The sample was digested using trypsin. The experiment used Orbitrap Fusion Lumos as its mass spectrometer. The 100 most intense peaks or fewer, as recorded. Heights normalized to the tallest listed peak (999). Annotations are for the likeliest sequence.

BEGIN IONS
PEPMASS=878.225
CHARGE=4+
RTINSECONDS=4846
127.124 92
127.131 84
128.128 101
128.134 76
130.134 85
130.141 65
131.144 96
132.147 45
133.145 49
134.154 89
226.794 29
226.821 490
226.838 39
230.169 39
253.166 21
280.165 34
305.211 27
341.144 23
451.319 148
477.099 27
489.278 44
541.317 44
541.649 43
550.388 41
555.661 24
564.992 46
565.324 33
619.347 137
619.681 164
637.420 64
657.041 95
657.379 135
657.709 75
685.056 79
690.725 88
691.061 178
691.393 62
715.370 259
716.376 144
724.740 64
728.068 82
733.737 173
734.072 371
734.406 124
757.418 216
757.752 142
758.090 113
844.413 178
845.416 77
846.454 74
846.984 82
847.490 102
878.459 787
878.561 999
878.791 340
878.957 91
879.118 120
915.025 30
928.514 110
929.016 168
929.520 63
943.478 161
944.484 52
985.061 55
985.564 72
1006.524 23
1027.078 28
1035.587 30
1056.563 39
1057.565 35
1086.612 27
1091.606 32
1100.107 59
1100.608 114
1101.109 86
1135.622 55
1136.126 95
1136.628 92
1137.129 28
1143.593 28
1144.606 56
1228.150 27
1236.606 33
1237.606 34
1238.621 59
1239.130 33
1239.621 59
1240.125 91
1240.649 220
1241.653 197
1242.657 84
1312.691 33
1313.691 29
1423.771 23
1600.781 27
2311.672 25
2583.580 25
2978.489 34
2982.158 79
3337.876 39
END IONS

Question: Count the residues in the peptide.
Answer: 25 residues long.

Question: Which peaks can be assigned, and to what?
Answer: y4 489.28, y6 +PE 715.37, y7 +E 844.41, y8 +V 943.48, y9 +L 1056.56, y10 +S 1143.59, y11 +P 1240.65, b8^3+ 541.32, b9^2+ +A 846.98, b9^3+ 564.99, b10^2+ +Y 928.51, b10^3+ 619.35, b11^2+ +I 985.06, b11^3+ 657.04, b12^2+ +T 1035.59, b12^3+ 690.73, b13^2+ +E 1100.11, b13^3+ 733.74, b14^2+ +A 1135.62, b14^3+ 757.42, b12-NH3^2+ 1027.08, internal-PEN 341.14, cleaved tag 305.21, reporter 127.12, reporter 127.13, reporter 128.13, reporter 128.13, reporter 130.13, reporter 130.14, reporter 131.14, reporter 132.15, reporter 133.15, reporter 134.15, b8^3+ M+1 541.65, b9^3+ M+1 565.32, b10^3+ M+1 619.68, b11^3+ M+1 657.38, b11^3+ M+2 657.71, b12^3+ M+1 691.06, b12^3+ M+2 691.39, y6 M+1 716.38, b13^3+ M+1 734.07, b13^3+ M+2 734.41, b14^3+ M+1 757.75, b14^3+ M+2 758.09, y7 M+1 845.42, b9^2+ M+1 847.49, b10^2+ M+1 929.02, b10^2+ M+2 929.52, y8 M+1 944.48, b11^2+ M+1 985.56, y9 M+1 1057.57, b13^2+ M+1 1100.61, b13^2+ M+2 1101.11, b14^2+ M+1 1136.13, b14^2+ M+2 1136.63, b14^2+ M+3 1137.13, y11 M+1 1241.65, y11 M+2 1242.66

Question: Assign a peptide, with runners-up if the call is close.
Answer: (tmtpro)-RAWDK(tmtpro)NELAYITEAPSLVEPENVTR (prob. 0.99)

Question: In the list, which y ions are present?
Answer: y4, y6, y7, y8, y9, y10 and y11.